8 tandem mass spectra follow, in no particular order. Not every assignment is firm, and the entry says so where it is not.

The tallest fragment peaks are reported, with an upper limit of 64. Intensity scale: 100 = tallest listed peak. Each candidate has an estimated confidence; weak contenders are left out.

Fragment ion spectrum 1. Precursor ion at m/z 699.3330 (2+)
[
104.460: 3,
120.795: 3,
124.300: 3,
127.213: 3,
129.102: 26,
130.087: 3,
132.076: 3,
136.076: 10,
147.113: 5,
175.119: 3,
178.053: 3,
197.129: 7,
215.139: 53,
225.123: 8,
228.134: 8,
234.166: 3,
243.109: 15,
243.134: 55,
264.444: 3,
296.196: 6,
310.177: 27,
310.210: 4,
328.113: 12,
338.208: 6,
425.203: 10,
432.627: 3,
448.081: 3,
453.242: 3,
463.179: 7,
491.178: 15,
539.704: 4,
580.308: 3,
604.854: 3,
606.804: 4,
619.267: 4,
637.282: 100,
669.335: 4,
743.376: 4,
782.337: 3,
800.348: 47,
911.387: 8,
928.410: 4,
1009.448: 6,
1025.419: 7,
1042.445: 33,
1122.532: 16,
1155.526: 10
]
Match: ELINQYPDDYK (0.99)
Formula: C63H92N14O22
Ions assigned:
- y1-H2O, 129.102
- y1-NH3, 130.087
- Imm-Y, 136.076
- y1, 147.113
- a2, 215.139
- b2-H2O, 225.123
- IN internal, 228.134
- NQ internal, 243.109
- b2, 243.134
- y2, 310.177
- PDD internal, 328.113
- b3-H2O, 338.208
- y3, 425.203
- YPDD internal, 491.178
- b5-H2O, 580.308
- y5-H2O, 619.267
- y5, 637.282
- b6-H2O, 743.376
- y6-H2O, 782.337
- y6, 800.348
- y7-NH3, 911.387
- y7, 928.410
- y8-NH3, 1025.419
- y8, 1042.445
- y9, 1155.526

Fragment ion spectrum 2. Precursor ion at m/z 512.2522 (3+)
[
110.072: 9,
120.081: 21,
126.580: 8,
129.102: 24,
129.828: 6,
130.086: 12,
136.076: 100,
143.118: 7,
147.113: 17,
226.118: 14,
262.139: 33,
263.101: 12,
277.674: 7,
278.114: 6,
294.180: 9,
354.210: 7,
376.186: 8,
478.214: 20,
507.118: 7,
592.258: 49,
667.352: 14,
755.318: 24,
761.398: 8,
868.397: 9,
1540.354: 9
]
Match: YKDFILYNTDDK (0.99)
Formula: C71H103N15O23 | Species: Flavobacterium johnsoniae
Ions assigned:
- Imm-F, 120.081
- y1-H2O, 129.102
- y1-NH3, 130.086
- Imm-Y, 136.076
- y1, 147.113
- y2, 262.139
- DF internal, 263.101
- YN internal, 278.114
- DFI internal, 376.186
- y4, 478.214
- y5, 592.258
- b5, 667.352
- y6, 755.318
- y7, 868.397

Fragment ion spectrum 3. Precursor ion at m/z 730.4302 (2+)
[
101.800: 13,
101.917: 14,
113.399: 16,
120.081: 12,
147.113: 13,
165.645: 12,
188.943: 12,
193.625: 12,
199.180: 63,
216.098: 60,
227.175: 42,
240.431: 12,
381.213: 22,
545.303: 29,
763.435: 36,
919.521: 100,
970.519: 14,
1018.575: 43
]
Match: LITNVGVFQLIDK (0.90)
Formula: C68H114N16O19 | Species: Flavobacterium johnsoniae
Ions assigned:
- Imm-F, 120.081
- y1, 147.113
- a2, 199.180
- TN internal, 216.098
- b2, 227.175
- y6, 763.435
- y8, 919.521

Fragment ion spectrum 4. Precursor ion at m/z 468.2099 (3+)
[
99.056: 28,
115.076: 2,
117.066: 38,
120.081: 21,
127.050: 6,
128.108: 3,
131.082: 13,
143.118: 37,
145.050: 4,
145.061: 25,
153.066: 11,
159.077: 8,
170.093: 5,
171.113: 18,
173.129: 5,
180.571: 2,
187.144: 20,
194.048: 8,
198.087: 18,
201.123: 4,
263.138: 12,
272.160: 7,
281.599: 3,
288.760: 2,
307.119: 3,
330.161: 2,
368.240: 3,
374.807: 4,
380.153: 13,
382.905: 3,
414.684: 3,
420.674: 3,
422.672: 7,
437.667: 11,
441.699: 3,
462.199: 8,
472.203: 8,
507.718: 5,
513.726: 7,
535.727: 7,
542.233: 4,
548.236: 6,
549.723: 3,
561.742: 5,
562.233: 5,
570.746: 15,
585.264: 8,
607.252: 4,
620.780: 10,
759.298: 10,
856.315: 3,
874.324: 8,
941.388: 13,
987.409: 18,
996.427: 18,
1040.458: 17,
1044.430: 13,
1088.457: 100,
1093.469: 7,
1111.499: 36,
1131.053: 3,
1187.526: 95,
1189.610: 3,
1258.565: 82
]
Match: SQGTTMAYEESAK (0.60)
Ions assigned:
- b2-H2O, 198.087
- y2-NH3, 201.123
- parent-H2O 3+, 462.199
- y11-H2O 2+, 585.264
- y11, 1187.526

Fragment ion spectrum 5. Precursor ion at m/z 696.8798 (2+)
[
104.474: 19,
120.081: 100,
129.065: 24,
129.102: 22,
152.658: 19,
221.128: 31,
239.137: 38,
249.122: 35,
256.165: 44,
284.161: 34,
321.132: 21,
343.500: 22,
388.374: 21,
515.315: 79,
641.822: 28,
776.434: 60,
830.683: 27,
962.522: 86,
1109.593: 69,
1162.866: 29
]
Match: no confident match

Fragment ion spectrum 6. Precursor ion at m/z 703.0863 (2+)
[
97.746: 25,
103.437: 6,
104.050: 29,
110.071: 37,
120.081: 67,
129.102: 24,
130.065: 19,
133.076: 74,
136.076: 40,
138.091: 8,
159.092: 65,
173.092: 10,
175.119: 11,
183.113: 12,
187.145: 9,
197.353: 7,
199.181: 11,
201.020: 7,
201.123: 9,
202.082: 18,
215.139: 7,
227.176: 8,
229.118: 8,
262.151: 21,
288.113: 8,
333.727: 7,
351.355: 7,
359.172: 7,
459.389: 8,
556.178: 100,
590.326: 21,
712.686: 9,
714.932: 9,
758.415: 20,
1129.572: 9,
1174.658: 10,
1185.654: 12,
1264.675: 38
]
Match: no reliable match

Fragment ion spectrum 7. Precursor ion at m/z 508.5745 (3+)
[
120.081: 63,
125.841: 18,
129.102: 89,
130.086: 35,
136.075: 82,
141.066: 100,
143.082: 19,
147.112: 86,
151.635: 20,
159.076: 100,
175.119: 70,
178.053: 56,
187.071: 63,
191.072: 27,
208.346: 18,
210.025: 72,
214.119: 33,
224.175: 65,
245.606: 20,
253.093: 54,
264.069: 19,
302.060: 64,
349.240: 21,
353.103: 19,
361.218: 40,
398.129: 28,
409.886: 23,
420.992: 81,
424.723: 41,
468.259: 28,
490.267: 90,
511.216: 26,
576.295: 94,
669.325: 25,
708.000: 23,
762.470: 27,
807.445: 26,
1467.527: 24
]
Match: unknown

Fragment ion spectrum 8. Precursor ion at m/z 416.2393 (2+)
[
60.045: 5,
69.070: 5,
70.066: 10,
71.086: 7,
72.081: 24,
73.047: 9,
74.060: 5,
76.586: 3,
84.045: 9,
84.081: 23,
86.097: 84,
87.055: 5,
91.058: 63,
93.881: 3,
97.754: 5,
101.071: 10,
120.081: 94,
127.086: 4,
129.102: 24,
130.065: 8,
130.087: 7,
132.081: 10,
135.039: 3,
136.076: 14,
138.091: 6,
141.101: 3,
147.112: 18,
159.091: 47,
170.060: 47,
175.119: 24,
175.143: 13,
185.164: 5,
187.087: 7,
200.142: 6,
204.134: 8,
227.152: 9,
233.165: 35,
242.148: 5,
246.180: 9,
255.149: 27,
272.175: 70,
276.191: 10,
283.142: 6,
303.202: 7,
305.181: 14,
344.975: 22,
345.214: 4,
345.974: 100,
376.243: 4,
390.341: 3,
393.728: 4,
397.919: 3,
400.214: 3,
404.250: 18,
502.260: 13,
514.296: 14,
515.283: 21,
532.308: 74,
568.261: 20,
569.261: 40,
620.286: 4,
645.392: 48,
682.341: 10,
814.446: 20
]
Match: WLQSGIK (0.90)
Formula: C39H62N10O10 | Species: Flavobacterium johnsoniae
Ions assigned:
- Imm-S, 60.045
- Imm-Q-NH3, 84.045
- Imm-K-NH3, 84.081
- Imm-L/I, 86.097
- Imm-Q, 101.071
- y1-H2O, 129.102
- y1-NH3, 130.087
- y1, 147.112
- Imm-W, 159.091
- a2, 272.175
- y4, 404.250
- y5-H2O, 514.296
- y5-NH3, 515.283
- y5, 532.308
- y6, 645.392

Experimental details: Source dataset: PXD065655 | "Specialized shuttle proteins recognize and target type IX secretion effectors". Biological source: Flavobacterium johnsoniae. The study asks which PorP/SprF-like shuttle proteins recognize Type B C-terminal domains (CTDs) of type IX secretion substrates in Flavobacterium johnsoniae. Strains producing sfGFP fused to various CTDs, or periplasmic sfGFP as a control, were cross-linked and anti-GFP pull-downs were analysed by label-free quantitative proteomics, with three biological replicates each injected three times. Proteins were cut into peptides with trypsin. Recorded on Q Exactive Plus. Where isotope peaks gave a fragment's charge, it was converted to its singly charged m/z.